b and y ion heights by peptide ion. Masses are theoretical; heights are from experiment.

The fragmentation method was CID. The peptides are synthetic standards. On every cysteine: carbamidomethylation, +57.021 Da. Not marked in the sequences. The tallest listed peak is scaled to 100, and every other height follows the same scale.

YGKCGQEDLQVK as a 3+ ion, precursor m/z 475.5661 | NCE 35
147.113 [5] y1;
221.092 [4] b2;
246.181 [4] y2;
347.652 [3] b6^2;
349.187 [2] b3;
374.240 [5] y3;
412.174 [7] b7^2;
458.740 [4] y8^2;
469.687 [35] b8^2;
487.324 [13] y4;
509.218 [2] b4;
526.229 [2] b9^2;
538.756 [4] y9^2;
566.239 [3] b5;
590.259 [4] b10^2;
602.351 [38] y5;
631.314 [100] y11^2;
639.793 [3] b11^2;
694.298 [3] b6;
731.393 [21] y6;
1076.504 [2] y9

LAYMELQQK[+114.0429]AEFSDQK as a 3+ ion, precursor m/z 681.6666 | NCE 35
239.119 [1] y4^2;
275.171 [8] y2;
348.192 [8] b3;
390.198 [3] y3;
477.230 [9] y4;
479.232 [5] b4;
533.762 [14] y8^2;
597.791 [13] y9^2;
608.275 [9] b5;
610.311 [14] b9^2;
624.299 [29] y5;
645.829 [6] b10^2;
661.820 [8] y10^2;
710.350 [8] b11^2;
718.362 [19] y11^2;
721.359 [9] b6;
753.341 [20] y6;
782.884 [25] y12^2;
783.885 [23] b12^2;
824.378 [25] y7;
827.401 [2] b13^2;
848.404 [61] y13^2;
849.417 [12] b7;
884.914 [8] b14^2;
929.936 [100] y14^2;
948.943 [2] b15^2;
965.454 [36] y15^2;
977.476 [6] b8;
1066.516 [1] y8;
1219.614 [2] b9

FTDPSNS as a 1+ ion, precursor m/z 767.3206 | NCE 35
249.123 [2] b2;
307.125 [2] y3;
364.150 [1] b3;
404.178 [100] y4;
461.203 [2] b4;
519.205 [33] y5;
548.235 [16] b5;
620.252 [2] y6;
662.278 [68] b6

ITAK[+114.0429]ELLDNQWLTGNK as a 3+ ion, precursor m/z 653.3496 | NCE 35
215.139 [13] b2;
261.156 [6] y2;
318.177 [19] y3;
329.182 [2] b5^2;
359.698 [8] y6^2;
385.724 [4] b6^2;
419.225 [65] y4;
423.727 [5] y7^2;
442.266 [9] b7^2;
480.749 [11] y8^2;
499.779 [8] b8^2;
528.314 [9] b4;
532.309 [59] y5;
538.262 [25] y9^2;
556.801 [12] b9^2;
594.804 [21] y10^2;
620.830 [41] b10^2;
657.357 [10] b5;
713.870 [36] b11^2;
715.867 [10] y12^2;
718.388 [75] y6;
770.441 [94] b6;
820.936 [33] b13^2;
836.936 [12] y13^2;
846.447 [12] y7;
849.446 [8] b14^2;
872.455 [100] y14^2;
883.525 [31] b7;
906.468 [9] b15^2;
922.979 [30] y15^2;
960.490 [8] y8;
998.552 [10] b8;
1075.517 [18] y9;
1112.595 [3] b9;
1188.601 [2] y10;
1240.653 [7] b10;
1426.733 [2] b11

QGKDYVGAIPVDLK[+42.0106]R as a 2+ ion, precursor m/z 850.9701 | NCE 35
345.224 [1] y2;
429.209 [1] b4;
458.309 [19] y3;
505.803 [1] y9^2;
573.336 [6] y4;
592.273 [3] b5;
691.341 [10] b6;
748.362 [3] b7;
758.430 [9] y13^2;
769.457 [100] y6;
786.941 [3] y14^2;
819.400 [7] b8;
882.541 [16] y7;
932.484 [24] b9;
953.578 [6] y8;
1010.599 [46] y9;
1109.668 [13] y10;
1128.605 [2] b11;
1243.632 [6] b12;
1272.731 [11] y11;
1387.758 [6] y12;
1526.821 [1] b14

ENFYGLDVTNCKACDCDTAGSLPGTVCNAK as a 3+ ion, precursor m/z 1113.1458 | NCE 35
391.161 [2] b3;
492.223 [4] y4;
554.225 [1] b4;
587.798 [1] y12^2;
591.292 [3] y5;
611.246 [1] b5;
692.340 [2] y6;
724.330 [2] b6;
749.361 [4] y7;
756.843 [2] b13^2;
836.858 [1] b14^2;
839.357 [2] b7;
846.414 [100] y8;
894.372 [2] b15^2;
913.379 [3] y17^2;
938.425 [3] b8;
948.898 [2] y18^2;
959.498 [15] y9;
974.387 [3] b16^2;
1012.945 [5] y19^2;
1031.901 [5] b17^2;
1039.473 [4] b9;
1046.530 [7] y10;
1082.424 [12] b18^2;
1092.961 [11] y20^2;
1103.551 [19] y11;
1117.943 [1] b19^2;
1146.454 [3] b20^2;
1149.982 [3] y21^2;
1153.516 [1] b10;
1174.589 [9] y12;
1189.970 [6] b21^2;
1200.506 [13] y22^2;
1246.512 [18] b22^2;
1250.040 [5] y23^2;
1275.636 [5] y13;
1295.038 [2] b23^2;
1307.554 [19] y24^2;
1313.547 [3] b11;
1323.549 [1] b24^2;
1364.096 [4] y25^2;
1390.663 [3] y14;
1392.606 [18] y26^2;
1423.607 [3] b26^2;
1441.642 [2] b12;
1474.138 [9] y27^2;
1512.679 [2] b13;
1550.694 [3] y15;
1787.736 [2] b15

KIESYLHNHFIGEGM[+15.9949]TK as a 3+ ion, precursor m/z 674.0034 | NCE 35
242.186 [3] b2;
248.160 [3] y2;
367.708 [1] b6^2;
371.229 [5] b3;
376.186 [1] y7^2;
395.196 [1] y3;
436.237 [4] b7^2;
449.721 [1] y8^2;
452.217 [11] y4;
493.259 [9] b8^2;
518.250 [9] y9^2;
561.788 [19] b9^2;
575.271 [15] y10^2;
581.260 [16] y5;
621.324 [25] b5;
635.322 [40] b10^2;
638.281 [65] y6;
643.801 [19] y11^2;
691.864 [25] b11^2;
700.343 [8] y12^2;
720.375 [7] b12^2;
734.408 [7] b6;
751.365 [40] y7;
781.875 [12] y13^2;
784.896 [17] b13^2;
813.407 [3] b14^2;
825.391 [36] y14^2;
871.467 [13] b7;
886.925 [15] b15^2;
889.912 [100] y15^2;
898.434 [28] y8;
937.449 [27] b16^2;
946.454 [55] y16^2;
985.510 [7] b8;
1035.493 [9] y9;
1122.569 [1] b9;
1149.536 [4] y10;
1286.595 [1] y11

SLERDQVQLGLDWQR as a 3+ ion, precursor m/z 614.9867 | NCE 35
201.123 [2] b2;
303.178 [4] y2;
330.166 [1] b3;
359.188 [3] y5^2;
387.698 [2] y6^2;
414.714 [10] b7^2;
444.240 [19] y7^2;
478.743 [46] b8^2;
486.267 [4] b4;
489.257 [20] y3;
508.270 [20] y8^2;
535.285 [93] b9^2;
557.804 [6] y9^2;
563.796 [54] b10^2;
601.294 [3] b5;
604.284 [50] y4;
620.338 [4] b11^2;
677.852 [30] b12^2;
679.347 [2] y11^2;
717.368 [32] y5;
729.353 [9] b6;
757.397 [10] y12^2;
770.891 [12] b13^2;
774.389 [100] y6;
821.918 [16] y13^2;
828.421 [19] b7;
834.921 [29] b14^2;
887.473 [38] y7;
956.480 [20] b8;
1015.532 [7] y8;
1069.564 [3] b9;
1126.585 [3] b10

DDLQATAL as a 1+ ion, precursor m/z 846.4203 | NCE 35
344.145 [2] b3;
375.224 [1] y4;
472.204 [8] b4;
503.282 [6] y5;
543.241 [15] b5;
616.366 [5] y6;
644.289 [36] b6;
715.326 [100] b7;
731.393 [6] y7

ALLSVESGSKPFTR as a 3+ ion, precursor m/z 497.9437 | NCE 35
185.128 [7] b2;
260.648 [2] y4^2;
298.213 [3] b3;
385.245 [1] b4;
396.722 [1] y7^2;
440.238 [2] y8^2;
484.313 [2] b5;
486.772 [6] b10^2;
504.759 [4] y9^2;
520.288 [7] y4;
554.293 [7] y10^2;
597.809 [35] y11^2;
654.351 [100] y12^2

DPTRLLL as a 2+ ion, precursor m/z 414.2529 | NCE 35
132.102 [25] y1;
213.087 [12] b2;
245.186 [14] y2;
292.164 [6] b5^2;
314.135 [4] b3;
348.706 [100] b6^2;
356.739 [14] y6^2;
358.270 [6] y3;
470.236 [10] b4;
514.371 [7] y4;
583.320 [35] b5;
615.419 [17] y5;
696.404 [100] b6

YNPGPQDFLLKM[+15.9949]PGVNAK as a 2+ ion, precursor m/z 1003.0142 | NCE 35
332.193 [1] y3;
585.336 [12] y6;
732.371 [8] y7;
738.898 [2] y13^2;
772.326 [3] b7;
787.887 [6] b14^2;
815.935 [2] y15^2;
837.421 [2] b15^2;
860.466 [6] y8;
864.461 [100] y16^2;
894.443 [2] b16^2;
919.394 [1] b8;
921.483 [4] y17^2;
929.961 [2] b17^2;
973.550 [5] y9;
1032.479 [2] b9;
1086.634 [3] y10;
1145.563 [3] b10;
1233.702 [9] y11;
1273.658 [2] b11;
1348.729 [2] y12;
1420.693 [5] b12;
1573.841 [2] y14;
1574.767 [2] b14;
1630.862 [1] y15;
1673.836 [1] b15

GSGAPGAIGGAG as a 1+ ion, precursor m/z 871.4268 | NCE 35
374.203 [1] y5;
445.241 [1] y6;
498.231 [5] b7;
599.315 [100] y8;
611.315 [21] b8;
668.336 [7] b9;
670.352 [4] y9;
725.358 [11] b10;
727.373 [7] y10;
796.395 [49] b11;
814.405 [1] y11